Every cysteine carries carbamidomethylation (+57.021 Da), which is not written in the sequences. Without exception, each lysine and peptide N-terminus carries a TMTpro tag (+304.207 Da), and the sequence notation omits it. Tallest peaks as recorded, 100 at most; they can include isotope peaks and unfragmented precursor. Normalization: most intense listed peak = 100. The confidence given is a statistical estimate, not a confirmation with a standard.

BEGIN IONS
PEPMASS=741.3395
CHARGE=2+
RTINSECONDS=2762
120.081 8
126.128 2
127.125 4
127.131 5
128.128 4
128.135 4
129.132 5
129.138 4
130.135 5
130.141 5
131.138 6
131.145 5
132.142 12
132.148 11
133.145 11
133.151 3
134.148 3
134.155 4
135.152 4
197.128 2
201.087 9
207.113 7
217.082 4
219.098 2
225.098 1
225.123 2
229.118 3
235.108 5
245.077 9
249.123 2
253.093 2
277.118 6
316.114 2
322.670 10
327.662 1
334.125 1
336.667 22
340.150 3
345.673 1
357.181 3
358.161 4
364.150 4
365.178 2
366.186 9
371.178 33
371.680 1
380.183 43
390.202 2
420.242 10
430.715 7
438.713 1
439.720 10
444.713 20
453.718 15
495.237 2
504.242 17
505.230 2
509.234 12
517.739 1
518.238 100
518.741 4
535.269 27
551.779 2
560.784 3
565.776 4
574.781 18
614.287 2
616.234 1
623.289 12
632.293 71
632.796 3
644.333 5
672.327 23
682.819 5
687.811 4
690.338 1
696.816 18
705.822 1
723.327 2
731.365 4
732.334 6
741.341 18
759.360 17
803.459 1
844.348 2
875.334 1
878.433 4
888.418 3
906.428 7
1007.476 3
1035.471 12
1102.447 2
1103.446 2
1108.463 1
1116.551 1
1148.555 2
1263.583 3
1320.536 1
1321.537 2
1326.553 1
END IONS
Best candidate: DDHSFELDEA
Probability: 0.99
Other candidates: none found
PTMs: only the fixed ones
Chemical formula: C57[13C]7H93N13[15N]2O25
Error: +0.1 ppm
Intensity explained: 75%
Bonds covered: 9 of 9
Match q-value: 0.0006
From protein: Atlastin-1 (Atl1, Q8BH66)
Location: 42-51
Measured neutral mass: 1480.664 Da
Residues whose order the peaks leave open: none
Interpreted peaks: 120.081 [imm F], 126.128 [tag reporter], 127.125 [tag reporter], 127.131 [tag reporter], 128.128 [tag reporter], 128.135 [tag reporter], 129.132 [tag reporter], 129.138 [tag reporter], 130.135 [tag reporter], 130.141 [tag reporter], 131.138 [tag reporter], 131.145 [tag reporter], 132.142 [tag reporter], 132.148 [tag reporter], 133.145 [tag reporter], 133.151 [tag reporter], 134.148 [tag reporter], 134.155 [tag reporter], 135.152 [tag reporter], 201.087 [y2-H2O], 207.113 [int SF-CO], 217.082 [int DE-CO], 219.098 [y2], 225.098 [int HS], 229.118 [int LD], 235.108 [int SF], 245.077 [int DE], 249.123 [int FE-CO], 253.093 [int DH], 277.118 [int FE], 316.114 [y3-H2O], 334.125 [y3], 340.150 [int ELD-H2O], 358.161 [int ELD], 364.150 [int SFE], 390.202 [int FEL], 420.242 [b1], 444.713 [b5-H2O++], 453.718 [b5++], 505.230 [int FELD], 509.234 [b6-H2O++], 518.238 [b6++], 518.741 [b6++ M+1], 535.269 [b2], 565.776 [b7-H2O++], 574.781 [b7++], 623.289 [b8-H2O++], 632.293 [b8++], 632.796 [b8++ M+1], 644.333 [a3], 672.327 [b3], 687.811 [b9-H2O++], 696.816 [b9++], 723.327 [y6], 731.365 [a4], 732.334 [precursor-H2O++], 741.341 [precursor++], 759.360 [b4], 878.433 [a5], 888.418 [b5-H2O], 906.428 [b5], 1007.476 [a6], 1035.471 [b6], 1148.555 [b7], 1263.583 [b8]

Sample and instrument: The sample derives from Mus musculus. Proximity biotinylation with an Arl13b-TurboID knock-in mouse was used to map the proteome of primary cilia in brain and compare it with kidney cilia. Streptavidin-enriched biotinylated proteins from TurboID and control tissues were quantified by multiplexed TMTpro proteomics after high-pH fractionation. The digesting enzyme was trypsin. Acquired with HCD fragmentation.